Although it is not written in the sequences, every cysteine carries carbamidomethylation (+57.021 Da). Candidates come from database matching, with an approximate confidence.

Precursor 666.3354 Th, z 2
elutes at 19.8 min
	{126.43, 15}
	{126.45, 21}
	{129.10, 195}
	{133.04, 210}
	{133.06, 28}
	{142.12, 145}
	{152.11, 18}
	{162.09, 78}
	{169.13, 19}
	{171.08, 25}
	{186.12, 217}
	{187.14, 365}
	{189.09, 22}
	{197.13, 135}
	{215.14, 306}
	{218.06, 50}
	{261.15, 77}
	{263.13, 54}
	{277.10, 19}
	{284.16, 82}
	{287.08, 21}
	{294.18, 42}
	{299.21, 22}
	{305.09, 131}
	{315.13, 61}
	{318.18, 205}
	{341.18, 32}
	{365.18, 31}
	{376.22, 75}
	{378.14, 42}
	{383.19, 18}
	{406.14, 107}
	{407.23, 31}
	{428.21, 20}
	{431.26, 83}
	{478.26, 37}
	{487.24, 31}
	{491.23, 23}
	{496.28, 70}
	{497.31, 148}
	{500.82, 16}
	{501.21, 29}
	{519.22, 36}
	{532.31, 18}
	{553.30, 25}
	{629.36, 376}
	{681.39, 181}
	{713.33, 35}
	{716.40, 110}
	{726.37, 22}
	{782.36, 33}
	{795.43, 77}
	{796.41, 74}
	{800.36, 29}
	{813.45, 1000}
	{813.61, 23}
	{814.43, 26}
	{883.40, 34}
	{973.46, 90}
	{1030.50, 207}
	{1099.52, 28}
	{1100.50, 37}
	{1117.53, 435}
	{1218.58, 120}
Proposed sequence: ITSGCPSPTLGKN
Reliability: near certain
Modifications: only the fixed ones
Monoisotopic mass: 1330.6551 Da
Explained intensity: 79%
Bond coverage: 12 of 12
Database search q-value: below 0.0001
Protein match: Aminomethyltransferase (SMACR_04291, A0A8S9A1M3)
Protein positions: 410-422
Organism: Sordaria macrospora
Residues whose order the peaks leave open: none
Labelled peaks:
- 133.04: imm(C(cam))
- 133.06: y1+
- 171.08: internal-TS-H2O
- 186.12: internal-GK
- 187.14: a2+
- 189.09: internal-TS
- 197.13: b2-H2O+
- 215.14: b2+
- 218.06: internal-GC
- 261.15: y2+
- 284.16: b3-H2O+
- 287.08: internal-SGC-H2O
- 299.21: internal-LGK
- 305.09: internal-SGC
- 318.18: y3+
- 341.18: b4-H2O+
- 383.19: internal-PSPT
- 406.14: internal-TSGC
- 407.23: y8++
- 431.26: y4+
- 487.24: y9++
- 491.23: a5+
- 496.28: internal-PSPTL
- 497.31: internal-PTLGK
- 501.21: b5-H2O+
- 519.22: b5+
- 532.31: y5+
- 629.36: y6+
- 716.40: y7+
- 795.43: y8-H2O+
- 796.41: y8-NH3+
- 800.36: b8+
- 813.45: y8+
- 883.40: b9-H2O+
- 1030.50: y10+
- 1099.52: y11-H2O+
- 1100.50: y11-NH3+
- 1117.53: y11+
- 1218.58: y12+

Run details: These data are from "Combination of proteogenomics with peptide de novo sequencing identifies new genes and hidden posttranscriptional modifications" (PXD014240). Sample: Sordaria macrospora. Sample conditions: strain: R19027 (wild type); genotype: wild type; genome: PRJNA391581; material: mycelium; time: 7 days; medium: BMM liquid medium; method: trypsin digestion, pH 8. Enzyme used for proteolysis: trypsin.